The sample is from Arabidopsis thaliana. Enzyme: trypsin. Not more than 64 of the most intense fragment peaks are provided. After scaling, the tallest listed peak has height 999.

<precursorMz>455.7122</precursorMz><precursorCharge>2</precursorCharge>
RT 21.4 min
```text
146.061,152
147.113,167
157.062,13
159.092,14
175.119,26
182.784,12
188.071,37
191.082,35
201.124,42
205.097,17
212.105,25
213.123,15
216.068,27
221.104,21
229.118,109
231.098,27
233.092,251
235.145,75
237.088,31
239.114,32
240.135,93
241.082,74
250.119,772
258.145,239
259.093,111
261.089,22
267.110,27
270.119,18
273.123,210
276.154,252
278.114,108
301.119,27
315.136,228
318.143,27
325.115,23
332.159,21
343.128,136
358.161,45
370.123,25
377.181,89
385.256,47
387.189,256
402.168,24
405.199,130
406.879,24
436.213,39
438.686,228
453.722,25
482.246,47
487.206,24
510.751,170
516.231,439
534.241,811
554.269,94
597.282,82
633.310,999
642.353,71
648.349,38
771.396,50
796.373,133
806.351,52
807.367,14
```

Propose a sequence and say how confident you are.
NYVEEEK, 99%

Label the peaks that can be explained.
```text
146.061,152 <?>
147.113,167 <y(1)>
157.062,13 <?>
159.092,14 <?>
175.119,26 <?>
182.784,12 <?>
188.071,37 <?>
191.082,35 <?>
201.124,42 <internal-VE-CO>
205.097,17 <?>
212.105,25 <?>
213.123,15 <?>
216.068,27 <?>
221.104,21 <?>
229.118,109 <internal-VE>
231.098,27 <internal-EE-CO>
233.092,251 <?>
235.145,75 <?>
237.088,31 <?>
239.114,32 <?>
240.135,93 <?>
241.082,74 <internal-EE-H2O>
250.119,772 <a(2)>
258.145,239 <y(2)-H2O>
259.093,111 <internal-EE>
261.089,22 <b(2)-NH3>
267.110,27 <?>
270.119,18 <?>
273.123,210 <?>
276.154,252 <y(2)>
278.114,108 <b(2)>
301.119,27 <?>
315.136,228 <?>
318.143,27 <?>
325.115,23 <?>
332.159,21 <?>
343.128,136 <?>
358.161,45 <internal-VEE>
370.123,25 <?>
377.181,89 <b(3)>
385.256,47 <?>
387.189,256 <y(3)-H2O>
402.168,24 <?>
405.199,130 <y(3)>
406.879,24 <?>
436.213,39 <?>
438.686,228 <?>
453.722,25 <?>
482.246,47 <?>
487.206,24 <internal-VEEE>
510.751,170 <?>
516.231,439 <y(4)-H2O>
534.241,811 <y(4)>
554.269,94 <?>
597.282,82 <?>
633.310,999 <y(5)>
642.353,71 <?>
648.349,38 <?>
771.396,50 <?>
796.373,133 <y(6)>
806.351,52 <?>
807.367,14 <?>
```